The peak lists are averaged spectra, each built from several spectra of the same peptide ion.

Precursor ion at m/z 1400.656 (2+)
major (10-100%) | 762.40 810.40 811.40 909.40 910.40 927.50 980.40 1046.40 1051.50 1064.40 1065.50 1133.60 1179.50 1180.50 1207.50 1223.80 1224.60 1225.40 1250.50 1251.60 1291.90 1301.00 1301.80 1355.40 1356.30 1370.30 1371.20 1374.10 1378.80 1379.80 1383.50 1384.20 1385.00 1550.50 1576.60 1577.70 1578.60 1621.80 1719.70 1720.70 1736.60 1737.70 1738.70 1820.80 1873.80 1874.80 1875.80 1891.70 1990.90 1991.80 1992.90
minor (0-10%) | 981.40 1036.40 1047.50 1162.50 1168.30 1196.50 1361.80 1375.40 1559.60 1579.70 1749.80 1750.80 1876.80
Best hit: TVHQNSIFHC(+57.02)PTQAQAAVAQC(+57.02)FER
Probability: 99%
Modified residues: carbamidomethylation on C10 and carbamidomethylation on C21
Intensity explained: 73%
Backbone bonds with an ion: 12 of 23
Source protein: Kynurenine--oxoglutarate transaminase 1 (Kyat1, Q08415)
Protein positions: 271-294
Stretches of unproven order: T1-V2, H3-Q4, N5-F8, P11-T12, A19-R24
Assigned peaks: 762.40 b_7-H2O, 810.40 y_6, 811.40 y_6 iso1, 909.40 y_7 or b_8-H2O, 927.50 b_8, 980.40 y_8, 981.40 y_8 iso1, 1036.40 a_9, 1046.40 b_9-H2O, 1051.50 y_9, 1064.40 b_9, 1065.50 b_9 iso1, 1162.50 y_10-NH3, 1168.30 y_20++, 1179.50 y_10, 1180.50 y_10 iso1, 1196.50 a_10, 1207.50 b_10-NH3, 1224.60 b_10, 1225.40 b_10 iso1, 1250.50 y_11, 1251.60 y_11 iso1, 1301.00 y_22++, 1378.80 y_12, 1379.80 y_12 iso1, 1550.50 b_13, 1559.60 y_14-NH3, 1576.60 y_14, 1577.70 y_14 iso1, 1621.80 b_14, 1719.70 y_15-NH3, 1720.70 y_15-NH3 iso1, 1736.60 y_15, 1737.70 y_15 iso1, 1749.80 b_15, 1750.80 b_15 iso1, 1820.80 b_16, 1873.80 y_16, 1874.80 y_16 iso1, 1891.70 b_17, 1990.90 b_18, 1991.80 b_18 iso1

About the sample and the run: Sample source (organism): Rattus norvegicus. How were the ions fragmented? By CID. The fragment scans are low resolution (about ±0.5 m/z).